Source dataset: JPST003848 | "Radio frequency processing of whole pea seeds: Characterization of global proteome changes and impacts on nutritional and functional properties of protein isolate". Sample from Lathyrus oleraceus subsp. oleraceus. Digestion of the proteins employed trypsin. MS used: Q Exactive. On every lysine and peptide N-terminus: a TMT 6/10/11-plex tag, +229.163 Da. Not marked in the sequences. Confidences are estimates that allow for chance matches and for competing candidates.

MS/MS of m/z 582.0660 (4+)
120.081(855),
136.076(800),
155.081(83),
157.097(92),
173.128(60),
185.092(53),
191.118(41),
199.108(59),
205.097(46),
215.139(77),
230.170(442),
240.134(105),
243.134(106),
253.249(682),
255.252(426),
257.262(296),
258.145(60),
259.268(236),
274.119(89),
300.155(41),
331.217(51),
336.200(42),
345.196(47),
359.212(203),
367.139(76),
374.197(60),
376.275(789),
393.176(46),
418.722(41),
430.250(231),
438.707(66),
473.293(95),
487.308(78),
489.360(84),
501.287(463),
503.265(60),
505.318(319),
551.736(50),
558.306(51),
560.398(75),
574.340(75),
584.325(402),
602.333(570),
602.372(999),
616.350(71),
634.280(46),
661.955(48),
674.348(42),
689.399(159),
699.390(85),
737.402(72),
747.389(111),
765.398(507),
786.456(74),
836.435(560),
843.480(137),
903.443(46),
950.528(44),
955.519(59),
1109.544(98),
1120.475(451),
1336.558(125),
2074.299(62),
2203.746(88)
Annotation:
120.081 immonium F
136.076 immonium Y
155.081 internal GP
157.097 internal PS-CO
185.092 internal PS
205.097 internal FG
215.139 internal LE-CO
230.170 tag ion
240.134 internal GSI-H2O
243.134 internal LE
258.145 internal GSI
300.155 internal LEG
331.217 a1
336.200 y4-H2O(2+)
359.212 b1
376.275 y1
430.250 b2
473.293 a3
487.308 y2-H2O
501.287 b3
505.318 y2
574.340 a4
584.325 b4-H2O
602.333 b4
602.372 y3
689.399 y4
737.402 a5
747.389 b5-H2O
765.398 b5
786.456 y5
836.435 b6
843.480 y6
1109.544 b9-H2O
Putative peptide: EAATYAFGSILEGPSPEK
Estimated confidence: 0.99
Modified residues: only the fixed ones
Formula: C100[13C]8H167N21[15N]2O33
Matched intensity: 70%
Bond coverage: 12 of 17
Protein: Importin subunit beta-1 (KIW84_070679, A0A9D4ZUS0)
Organism: Pisum sativum
Observed mass: 2324.235 Da
Order taken from the database: F7-E12